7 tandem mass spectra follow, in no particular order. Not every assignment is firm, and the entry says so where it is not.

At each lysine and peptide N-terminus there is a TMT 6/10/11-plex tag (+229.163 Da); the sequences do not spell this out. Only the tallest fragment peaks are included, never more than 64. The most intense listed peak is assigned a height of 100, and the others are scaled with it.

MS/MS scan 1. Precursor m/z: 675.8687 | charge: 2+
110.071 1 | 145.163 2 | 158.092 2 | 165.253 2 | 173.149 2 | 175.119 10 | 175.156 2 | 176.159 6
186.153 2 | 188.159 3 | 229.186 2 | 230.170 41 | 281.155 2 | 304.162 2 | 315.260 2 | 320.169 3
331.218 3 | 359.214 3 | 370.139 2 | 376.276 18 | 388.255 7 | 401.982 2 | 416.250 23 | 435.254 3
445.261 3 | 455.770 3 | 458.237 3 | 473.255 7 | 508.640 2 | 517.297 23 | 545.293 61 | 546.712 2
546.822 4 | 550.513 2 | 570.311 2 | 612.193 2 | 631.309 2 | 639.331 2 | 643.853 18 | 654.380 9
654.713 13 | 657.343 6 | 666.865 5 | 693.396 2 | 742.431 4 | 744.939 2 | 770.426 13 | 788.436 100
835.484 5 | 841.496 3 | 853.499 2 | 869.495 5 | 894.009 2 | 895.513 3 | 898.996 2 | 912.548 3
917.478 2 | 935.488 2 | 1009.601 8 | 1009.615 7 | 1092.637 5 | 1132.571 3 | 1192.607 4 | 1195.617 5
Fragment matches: no assignments
Call: no confident match

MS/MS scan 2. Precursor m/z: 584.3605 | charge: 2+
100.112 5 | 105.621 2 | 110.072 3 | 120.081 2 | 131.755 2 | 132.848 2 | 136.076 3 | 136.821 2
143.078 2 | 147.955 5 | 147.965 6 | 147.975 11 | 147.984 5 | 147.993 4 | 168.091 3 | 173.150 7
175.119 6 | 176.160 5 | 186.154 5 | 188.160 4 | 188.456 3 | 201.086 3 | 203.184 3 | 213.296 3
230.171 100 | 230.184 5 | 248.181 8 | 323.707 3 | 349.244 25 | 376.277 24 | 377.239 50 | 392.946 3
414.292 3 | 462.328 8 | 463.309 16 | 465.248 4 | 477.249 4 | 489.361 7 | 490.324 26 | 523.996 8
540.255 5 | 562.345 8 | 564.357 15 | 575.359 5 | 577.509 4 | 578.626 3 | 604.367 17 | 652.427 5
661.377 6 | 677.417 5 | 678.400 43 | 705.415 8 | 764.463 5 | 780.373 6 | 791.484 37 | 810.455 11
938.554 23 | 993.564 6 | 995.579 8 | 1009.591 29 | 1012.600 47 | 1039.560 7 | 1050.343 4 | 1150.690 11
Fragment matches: no assignments
Call: unassigned

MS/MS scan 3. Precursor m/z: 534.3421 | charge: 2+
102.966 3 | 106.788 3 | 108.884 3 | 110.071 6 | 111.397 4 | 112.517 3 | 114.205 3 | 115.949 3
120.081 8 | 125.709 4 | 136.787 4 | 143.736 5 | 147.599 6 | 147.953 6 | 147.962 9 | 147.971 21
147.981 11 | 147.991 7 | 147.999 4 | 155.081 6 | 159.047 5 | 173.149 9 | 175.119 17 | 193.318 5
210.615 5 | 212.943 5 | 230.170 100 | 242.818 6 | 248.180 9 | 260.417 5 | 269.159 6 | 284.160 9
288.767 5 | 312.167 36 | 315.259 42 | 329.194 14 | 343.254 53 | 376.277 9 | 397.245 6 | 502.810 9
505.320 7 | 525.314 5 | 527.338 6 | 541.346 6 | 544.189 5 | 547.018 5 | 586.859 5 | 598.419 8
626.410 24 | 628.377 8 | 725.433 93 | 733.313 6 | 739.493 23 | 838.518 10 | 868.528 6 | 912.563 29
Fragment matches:
- y1, 175.119
- y3, 329.194
- y5, 541.346
- y6, 628.377
- y7, 725.433
- b1, 343.254
- b3, 527.338
- b4, 626.410
- b5, 739.493
- y3-NH3, 312.167
- a1, 315.259
- internal PG, 155.081
- internal PSV, 284.160
- internal PSVL, 397.245
- tag ion, 230.170
Call: LPSVLPGR
Estimated probability: 90%
Alternatives: -
PTMs: only the fixed ones | Formula: C46[13C]4H87N12[15N]O12 | Monoisotopic mass: 1066.6702 Da

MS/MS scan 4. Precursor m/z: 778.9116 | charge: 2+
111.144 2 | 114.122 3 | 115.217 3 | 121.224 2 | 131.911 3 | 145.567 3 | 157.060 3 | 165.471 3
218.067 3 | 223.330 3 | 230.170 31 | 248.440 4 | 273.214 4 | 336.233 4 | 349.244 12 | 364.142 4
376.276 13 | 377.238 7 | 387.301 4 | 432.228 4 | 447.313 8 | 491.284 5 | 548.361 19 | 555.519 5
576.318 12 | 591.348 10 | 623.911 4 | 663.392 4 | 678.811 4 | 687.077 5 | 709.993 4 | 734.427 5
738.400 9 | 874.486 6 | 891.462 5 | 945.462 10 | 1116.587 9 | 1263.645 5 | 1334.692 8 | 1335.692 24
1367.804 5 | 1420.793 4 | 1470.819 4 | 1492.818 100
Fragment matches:
- y1, 376.276
- y2, 447.313
- y3, 548.361
- y4, 663.392
- y5, 734.427
- b1, 377.238
- b2, 491.284
- y6-H2O++, 432.228
- y7-CH4SO, 874.486
- y9-CH4SO, 1116.587
- b7-CH4SO, 945.462
- a1, 349.244
- a3, 591.348
- tag ion, 230.170
Call: FNQGM(+15.99)ADTAK
Estimated probability: 98%
Alternatives: -
PTMs: oxidation on M5 | Formula: C61[13C]8H111N15[15N]2O21S | Monoisotopic mass: 1555.8070 Da

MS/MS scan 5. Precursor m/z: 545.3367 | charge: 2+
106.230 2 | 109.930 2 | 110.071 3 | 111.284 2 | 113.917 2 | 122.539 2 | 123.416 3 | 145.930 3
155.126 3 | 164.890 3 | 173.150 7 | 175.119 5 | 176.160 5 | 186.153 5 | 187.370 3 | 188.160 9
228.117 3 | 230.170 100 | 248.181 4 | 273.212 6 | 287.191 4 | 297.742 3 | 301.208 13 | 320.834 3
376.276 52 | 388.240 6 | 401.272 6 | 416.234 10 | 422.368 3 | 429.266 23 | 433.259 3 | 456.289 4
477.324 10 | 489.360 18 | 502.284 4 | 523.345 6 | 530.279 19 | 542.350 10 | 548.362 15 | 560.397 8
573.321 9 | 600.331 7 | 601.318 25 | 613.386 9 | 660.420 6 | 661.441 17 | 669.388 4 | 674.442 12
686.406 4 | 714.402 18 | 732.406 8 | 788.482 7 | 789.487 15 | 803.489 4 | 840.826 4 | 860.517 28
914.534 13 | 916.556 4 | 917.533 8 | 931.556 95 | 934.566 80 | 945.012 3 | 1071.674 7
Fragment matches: no assignments
Call: none found

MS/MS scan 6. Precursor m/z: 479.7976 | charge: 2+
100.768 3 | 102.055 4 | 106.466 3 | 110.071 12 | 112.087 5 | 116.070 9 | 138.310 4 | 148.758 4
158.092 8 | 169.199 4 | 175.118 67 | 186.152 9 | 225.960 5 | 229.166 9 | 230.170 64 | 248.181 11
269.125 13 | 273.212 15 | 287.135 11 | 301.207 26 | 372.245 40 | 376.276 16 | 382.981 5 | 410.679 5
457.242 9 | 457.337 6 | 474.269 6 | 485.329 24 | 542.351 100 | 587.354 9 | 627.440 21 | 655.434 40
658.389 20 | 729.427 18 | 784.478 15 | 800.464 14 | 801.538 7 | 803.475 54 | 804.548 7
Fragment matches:
- y1, 175.118
- y4, 474.269
- y5, 587.354
- y6, 658.389
- b1, 301.207
- b2, 372.245
- b3, 485.329
- b4, 542.351
- b5, 655.434
- b6, 784.478
- y1-NH3, 158.092
- y2-NH3, 287.135
- y4-NH3, 457.242
- a1, 273.212
- a3, 457.337
- a5, 627.440
- imm(E), 102.055
- imm(R-NH3), 112.087
- tag ion, 230.170
Call: AALGLER
Estimated probability: 90%
Alternatives: -
PTMs: only the fixed ones | Formula: C39[13C]4H76N11[15N]O12 | Monoisotopic mass: 957.5810 Da

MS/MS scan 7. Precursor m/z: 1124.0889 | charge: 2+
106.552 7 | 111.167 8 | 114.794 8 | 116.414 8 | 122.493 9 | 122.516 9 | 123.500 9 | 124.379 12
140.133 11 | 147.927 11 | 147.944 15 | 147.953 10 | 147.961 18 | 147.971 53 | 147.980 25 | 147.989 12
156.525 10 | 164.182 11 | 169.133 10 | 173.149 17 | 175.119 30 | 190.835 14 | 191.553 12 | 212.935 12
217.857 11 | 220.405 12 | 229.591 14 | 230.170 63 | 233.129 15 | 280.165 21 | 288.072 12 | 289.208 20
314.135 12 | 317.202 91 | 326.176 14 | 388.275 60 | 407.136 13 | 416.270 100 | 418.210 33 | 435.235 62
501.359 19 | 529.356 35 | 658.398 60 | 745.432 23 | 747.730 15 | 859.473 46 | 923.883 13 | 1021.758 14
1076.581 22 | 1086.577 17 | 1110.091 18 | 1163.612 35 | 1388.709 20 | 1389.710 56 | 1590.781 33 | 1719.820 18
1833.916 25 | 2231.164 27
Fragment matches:
- y1, 175.119
- y3, 435.235
- y12, 1388.709
- b1, 317.202
- b2, 416.270
- b3, 529.356
- b4, 658.398
- b5, 745.432
- b6, 859.473
- y3-NH3, 418.210
- a1, 289.208
- a2, 388.275
- a3, 501.359
- internal PES, 314.135
- tag ion, 230.170
Call: SVIESNPESPVTITEPYR
Estimated probability: 90%
Alternatives: -
PTMs: only the fixed ones | Formula: C96[13C]4H160N23[15N]O34 | Monoisotopic mass: 2246.1633 Da

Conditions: This one is from Canis lupus familiaris. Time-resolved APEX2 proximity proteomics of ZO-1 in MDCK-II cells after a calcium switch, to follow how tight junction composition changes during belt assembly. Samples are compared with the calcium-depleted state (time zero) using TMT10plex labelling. Cleaved with trypsin. Note that the instrument was Orbitrap Fusion Lumos.